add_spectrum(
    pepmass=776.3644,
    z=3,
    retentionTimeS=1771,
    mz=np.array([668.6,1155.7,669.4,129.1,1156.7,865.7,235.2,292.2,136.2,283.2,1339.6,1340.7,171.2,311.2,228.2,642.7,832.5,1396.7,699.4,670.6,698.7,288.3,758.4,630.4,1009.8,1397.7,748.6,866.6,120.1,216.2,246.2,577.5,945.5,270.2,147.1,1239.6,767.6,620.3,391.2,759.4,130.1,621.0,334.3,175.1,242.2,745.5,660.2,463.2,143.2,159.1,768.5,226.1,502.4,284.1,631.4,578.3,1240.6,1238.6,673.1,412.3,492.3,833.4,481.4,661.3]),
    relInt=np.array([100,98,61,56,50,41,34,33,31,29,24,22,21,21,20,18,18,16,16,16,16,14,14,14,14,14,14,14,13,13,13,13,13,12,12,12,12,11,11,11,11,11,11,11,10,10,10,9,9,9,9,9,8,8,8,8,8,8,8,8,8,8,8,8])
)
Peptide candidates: {"YFTSVPHVPGSD(cam)ESHQQAQR": "favoured, 65%", "YFTSVPHVPGSDESH(cam)QQAQR": "outside chance, 10%", "YFTSVPHVPGSDE(cam)SHQQAQR": "outside chance, 10%"}
Same sequence; the site is what is uncertain.
Measured neutral mass: 2326.071 Da
Marked peaks for the leading candidate:
y1: 175.1
y4: 502.4
y5: 630.4
y6: 767.6
y8^2+: 492.3
y9: 1155.7
y12: 1396.7
y12^2+: 698.7
y13^2+: 748.6
y15^2+: 865.7
y15^3+: 577.5
b2: 311.2
b3: 412.3
b7: 832.5
b4-H2O: 481.4
a2: 283.2
Imm-F: 120.1
Imm-Y: 136.2
b7 isotope: 833.4
y9 isotope: 1156.7
y12 isotope: 1397.7

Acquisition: This one is from Exaiptasia diaphana. Conditions of this sample: material: host tissue fraction (symbionts removed). Digested with trypsin. The spectra come from Orbitrap Fusion Lumos, and fragmentation was by HCD. Low-resolution MS/MS; allow 0.5 m/z on fragment masses.